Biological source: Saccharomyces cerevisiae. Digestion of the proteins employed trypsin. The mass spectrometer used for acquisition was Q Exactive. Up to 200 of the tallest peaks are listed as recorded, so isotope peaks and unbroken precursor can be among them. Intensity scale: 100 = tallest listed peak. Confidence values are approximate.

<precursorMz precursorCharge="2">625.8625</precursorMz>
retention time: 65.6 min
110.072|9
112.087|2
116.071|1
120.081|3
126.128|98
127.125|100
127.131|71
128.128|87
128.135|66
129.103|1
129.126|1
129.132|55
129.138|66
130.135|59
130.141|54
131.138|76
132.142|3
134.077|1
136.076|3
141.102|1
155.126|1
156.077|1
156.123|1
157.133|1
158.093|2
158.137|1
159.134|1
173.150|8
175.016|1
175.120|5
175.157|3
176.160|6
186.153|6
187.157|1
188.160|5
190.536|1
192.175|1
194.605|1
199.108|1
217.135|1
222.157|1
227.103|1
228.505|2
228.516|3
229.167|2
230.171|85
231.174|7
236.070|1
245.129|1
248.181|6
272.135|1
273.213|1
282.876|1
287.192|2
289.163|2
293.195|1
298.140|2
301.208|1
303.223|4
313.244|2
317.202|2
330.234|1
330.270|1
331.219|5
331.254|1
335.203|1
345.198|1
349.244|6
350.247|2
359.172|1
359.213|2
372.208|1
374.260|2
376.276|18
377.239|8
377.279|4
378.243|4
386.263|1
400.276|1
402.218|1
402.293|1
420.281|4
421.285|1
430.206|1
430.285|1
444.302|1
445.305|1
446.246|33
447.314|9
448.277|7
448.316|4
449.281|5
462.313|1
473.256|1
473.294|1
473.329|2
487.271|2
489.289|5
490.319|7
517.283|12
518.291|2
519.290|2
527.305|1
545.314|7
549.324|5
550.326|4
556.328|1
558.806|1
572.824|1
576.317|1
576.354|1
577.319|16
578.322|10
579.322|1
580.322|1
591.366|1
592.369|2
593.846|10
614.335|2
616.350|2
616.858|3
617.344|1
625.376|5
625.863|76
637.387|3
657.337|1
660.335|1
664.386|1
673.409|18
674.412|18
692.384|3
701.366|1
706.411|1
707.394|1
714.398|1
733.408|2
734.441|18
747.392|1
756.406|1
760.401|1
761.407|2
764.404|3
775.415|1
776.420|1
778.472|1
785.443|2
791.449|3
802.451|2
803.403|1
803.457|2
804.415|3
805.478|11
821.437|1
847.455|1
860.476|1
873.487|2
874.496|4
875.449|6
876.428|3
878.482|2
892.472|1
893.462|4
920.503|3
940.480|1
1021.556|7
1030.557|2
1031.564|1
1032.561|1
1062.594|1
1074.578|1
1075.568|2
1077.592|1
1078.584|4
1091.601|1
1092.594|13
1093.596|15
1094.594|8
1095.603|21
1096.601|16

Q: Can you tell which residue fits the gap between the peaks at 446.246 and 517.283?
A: For a gap of 71.037, the match is alanine (A), with residue mass 71.037.

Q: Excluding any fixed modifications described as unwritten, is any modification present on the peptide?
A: Yes, it has a TMT 6/10/11-plex tag on the N-terminus and a TMT 6/10/11-plex tag on K7.

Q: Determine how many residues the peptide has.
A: The peptide is 7 residues long.

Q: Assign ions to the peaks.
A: 376.276 -> y1 +K[+229.1629] | 490.319 -> y2 +N | 637.387 -> y3 +F | 734.441 -> y4 +P | 805.478 -> y5 +A | 920.503 -> y6 +D | 331.219 -> b1 +[+229.1629]-T | 446.246 -> b2 +D | 517.283 -> b3 +A | 614.335 -> b4 +P | 761.407 -> b5 +F | 875.449 -> b6 +N | 473.294 -> y2-17 | 359.213 -> y4-17^2+ | 303.223 -> a1 | 489.289 -> a3 | 733.408 -> a5 | 847.455 -> a6 | 616.858 -> prec-18^2+ | 617.344 -> prec-17^2+ | 625.863 -> prec^2+ | 359.172 -> internal PFN | 430.206 -> internal APFN | 120.081 -> immonium F | 230.171 -> intact tag | 126.128 -> reporter ion | 127.125 -> reporter ion | 127.131 -> reporter ion | 128.128 -> reporter ion | 128.135 -> reporter ion | 129.126 -> reporter ion | 129.132 -> reporter ion | 129.138 -> reporter ion | 130.135 -> reporter ion | 130.141 -> reporter ion | 131.138 -> reporter ion | 132.142 -> reporter ion 13C | 231.174 -> intact tag 13C | 377.279 -> y1 13C | 518.291 -> b3 13C

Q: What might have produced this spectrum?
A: [+229.1629]-TDAPFNK[+229.1629]
Conf.: 99%
Competing matches: -

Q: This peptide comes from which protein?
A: Large ribosomal subunit protein eL18B (RPL18B, P0CX50), residues 40 to 46.

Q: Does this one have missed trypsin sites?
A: The peptide contains none.